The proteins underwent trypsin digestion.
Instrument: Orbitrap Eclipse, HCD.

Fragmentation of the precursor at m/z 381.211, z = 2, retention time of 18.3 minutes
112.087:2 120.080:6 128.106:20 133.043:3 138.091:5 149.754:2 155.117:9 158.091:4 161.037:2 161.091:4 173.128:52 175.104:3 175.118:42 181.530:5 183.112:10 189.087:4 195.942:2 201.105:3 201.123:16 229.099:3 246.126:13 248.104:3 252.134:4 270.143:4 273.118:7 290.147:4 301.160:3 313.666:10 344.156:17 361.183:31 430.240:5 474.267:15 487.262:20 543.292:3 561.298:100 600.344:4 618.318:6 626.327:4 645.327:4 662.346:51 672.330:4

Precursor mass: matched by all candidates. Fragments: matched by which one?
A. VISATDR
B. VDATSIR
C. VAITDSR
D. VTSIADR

Best fit: D
Tally of matched b and y ions: 3 for A, 2 for B, 2 for C and 7 for D.

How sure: high
Matched peaks:
y5 561.298
a2 173.128
y6 662.346
y1 175.118
y3 361.183
y3-NH3 344.156
b2 201.123
y4 474.267
b2-H2O 183.112
y2-NH3 273.118
b3-H2O 270.143
y2 290.147
int TS-CO 161.091
y1-NH3 158.091
int TS 189.087
y5-H2O 543.292
immonium R-NH3 112.087